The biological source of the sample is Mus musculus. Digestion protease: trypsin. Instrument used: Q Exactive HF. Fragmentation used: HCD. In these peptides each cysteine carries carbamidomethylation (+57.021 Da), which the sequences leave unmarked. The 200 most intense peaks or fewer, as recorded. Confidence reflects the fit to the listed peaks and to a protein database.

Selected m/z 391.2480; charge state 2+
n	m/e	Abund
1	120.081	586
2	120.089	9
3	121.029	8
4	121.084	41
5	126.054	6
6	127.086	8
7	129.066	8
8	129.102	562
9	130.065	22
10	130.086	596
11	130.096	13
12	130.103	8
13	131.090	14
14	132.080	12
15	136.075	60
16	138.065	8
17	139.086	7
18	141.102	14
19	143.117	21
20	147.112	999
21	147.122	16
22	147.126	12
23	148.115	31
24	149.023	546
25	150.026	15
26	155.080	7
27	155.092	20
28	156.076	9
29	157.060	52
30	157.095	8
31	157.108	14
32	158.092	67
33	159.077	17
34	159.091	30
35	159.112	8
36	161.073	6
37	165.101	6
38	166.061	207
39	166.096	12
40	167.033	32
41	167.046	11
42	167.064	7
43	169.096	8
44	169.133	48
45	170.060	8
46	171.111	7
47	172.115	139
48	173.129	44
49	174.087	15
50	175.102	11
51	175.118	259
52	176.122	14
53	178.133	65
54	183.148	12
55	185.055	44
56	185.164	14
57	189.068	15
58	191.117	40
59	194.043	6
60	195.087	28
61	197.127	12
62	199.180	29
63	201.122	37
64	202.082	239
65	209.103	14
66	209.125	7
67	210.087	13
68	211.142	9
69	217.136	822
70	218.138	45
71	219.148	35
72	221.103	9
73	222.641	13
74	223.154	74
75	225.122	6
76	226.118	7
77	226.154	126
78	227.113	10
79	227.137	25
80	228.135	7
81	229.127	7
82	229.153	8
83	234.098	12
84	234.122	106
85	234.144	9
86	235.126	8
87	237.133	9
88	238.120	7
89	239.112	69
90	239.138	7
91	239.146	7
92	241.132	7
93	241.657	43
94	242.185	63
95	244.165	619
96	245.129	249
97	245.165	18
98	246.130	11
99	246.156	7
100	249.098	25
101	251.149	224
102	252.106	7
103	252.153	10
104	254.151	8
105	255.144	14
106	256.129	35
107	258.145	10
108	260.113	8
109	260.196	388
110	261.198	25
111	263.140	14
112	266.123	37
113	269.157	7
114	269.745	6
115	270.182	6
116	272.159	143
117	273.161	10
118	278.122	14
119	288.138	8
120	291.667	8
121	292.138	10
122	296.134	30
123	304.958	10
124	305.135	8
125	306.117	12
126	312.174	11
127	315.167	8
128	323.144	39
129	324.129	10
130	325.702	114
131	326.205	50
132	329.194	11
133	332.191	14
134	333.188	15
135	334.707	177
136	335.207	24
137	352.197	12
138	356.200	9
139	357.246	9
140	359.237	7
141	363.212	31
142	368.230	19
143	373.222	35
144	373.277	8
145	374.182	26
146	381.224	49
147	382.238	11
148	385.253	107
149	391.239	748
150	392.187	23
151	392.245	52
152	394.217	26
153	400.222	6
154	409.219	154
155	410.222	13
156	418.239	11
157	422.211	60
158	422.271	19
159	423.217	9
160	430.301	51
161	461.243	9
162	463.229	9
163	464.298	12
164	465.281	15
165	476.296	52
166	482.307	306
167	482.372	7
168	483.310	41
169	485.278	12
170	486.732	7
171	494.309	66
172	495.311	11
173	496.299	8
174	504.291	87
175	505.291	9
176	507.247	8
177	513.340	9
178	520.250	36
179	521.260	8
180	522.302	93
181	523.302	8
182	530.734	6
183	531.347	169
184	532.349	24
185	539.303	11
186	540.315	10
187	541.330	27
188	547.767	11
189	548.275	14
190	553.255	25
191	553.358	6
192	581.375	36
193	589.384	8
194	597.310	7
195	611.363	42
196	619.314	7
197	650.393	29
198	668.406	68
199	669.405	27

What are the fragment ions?
147.112 [y1], 260.196 [y2], 373.277 [y3], 430.301 [y4], 531.347 [y5], 668.406 [y6], 334.707 [y6²⁺], 251.149 [b2], 352.197 [b3], 409.219 [b4], 522.302 [b5], 129.102 [y1-H2O], 130.086 [y1-NH3], 242.185 [y2-H2O], 513.340 [y5-H2O], 650.393 [y6-H2O], 325.702 [y6-H2O²⁺], 504.291 [b5-H2O], 223.154 [a2], 381.224 [a4], 494.309 [a5], 254.151 [int. TGL-H2O], 272.159 [int. TGL], 278.122 [int. HTG-H2O], 296.134 [int. HTG], 131.090 [y1-NH3 M+1], 148.115 [y1 M+1], 252.153 [b2 M+1], 261.198 [y2 M+1], 273.161 [int. TGL M+1], 326.205 [y6-H2O²⁺ M+1], 335.207 [y6²⁺ M+1], 410.222 [b4 M+1], 495.311 [a5 M+1], 505.291 [b5-H2O M+1], 523.302 [b5 M+1], 532.349 [y5 M+1], 669.405 [y6 M+1]

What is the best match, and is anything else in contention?
IHTGLLK
Chance of being right: 0.99

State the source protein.
Pyridoxal-dependent decarboxylase domain-containing protein 1 (Pdxdc1, Q99K01), residues 544 to 550.

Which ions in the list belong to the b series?
b2, b3, b4 and b5.

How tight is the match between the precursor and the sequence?
The theoretical m/z is 391.2502, which gives an error of -5.5 ppm.